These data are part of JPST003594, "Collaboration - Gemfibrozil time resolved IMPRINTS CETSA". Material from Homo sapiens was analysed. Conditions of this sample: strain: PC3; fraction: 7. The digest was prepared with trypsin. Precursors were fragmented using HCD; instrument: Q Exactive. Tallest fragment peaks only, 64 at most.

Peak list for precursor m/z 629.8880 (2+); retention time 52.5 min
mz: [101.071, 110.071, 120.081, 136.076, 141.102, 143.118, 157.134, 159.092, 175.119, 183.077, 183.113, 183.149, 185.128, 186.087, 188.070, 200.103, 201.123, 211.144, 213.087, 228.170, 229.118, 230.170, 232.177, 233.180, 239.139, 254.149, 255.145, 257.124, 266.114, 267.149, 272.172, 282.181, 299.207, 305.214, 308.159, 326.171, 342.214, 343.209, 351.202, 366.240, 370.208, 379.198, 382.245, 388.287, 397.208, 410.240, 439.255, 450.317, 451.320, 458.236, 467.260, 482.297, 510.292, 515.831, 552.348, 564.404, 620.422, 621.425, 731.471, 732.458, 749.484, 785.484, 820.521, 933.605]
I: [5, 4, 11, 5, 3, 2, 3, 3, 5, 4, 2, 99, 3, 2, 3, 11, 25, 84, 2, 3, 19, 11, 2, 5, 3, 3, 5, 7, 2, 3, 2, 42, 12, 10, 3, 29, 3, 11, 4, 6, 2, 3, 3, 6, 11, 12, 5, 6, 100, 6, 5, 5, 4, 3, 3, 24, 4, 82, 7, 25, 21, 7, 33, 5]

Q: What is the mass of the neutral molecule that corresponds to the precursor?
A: The value is 1257.761 Da, the product of (m/z − 1.00728) and 2.

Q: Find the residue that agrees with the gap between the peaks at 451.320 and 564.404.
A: Delta = 113.084; match: leucine or isoleucine (L/I) (residue mass 113.084).

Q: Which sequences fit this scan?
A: DLPLAQGIK(+304.21)
Estimated probability: 0.99
Competing matches: none found

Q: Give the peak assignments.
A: 451.320 -> y1, 183.149 -> int. LP-CO, 211.144 -> int. LP, 621.425 -> y3, 282.181 -> int. PLA, 820.521 -> y5, 326.171 -> b3, 201.123 -> a2, 732.458 -> y4-NH3, 564.404 -> y2, 749.484 -> y4, 229.118 -> b2, 410.240 -> int. PLAQ, 200.103 -> int. AQ, 305.214 -> tag ion, 257.124 -> int. AQG, 731.471 -> y4-H2O, 933.605 -> y6, 101.071 -> Imm-Q, 439.255 -> b4, 467.260 -> int. PLAQG, 482.297 -> a5, 510.292 -> b5, 515.831 -> y7 2+, 157.134 -> int. LA-CO, 308.159 -> b3-H2O, 185.128 -> int. LA, 370.208 -> int. LAQG, 186.087 -> int. QG

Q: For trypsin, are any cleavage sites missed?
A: Zero.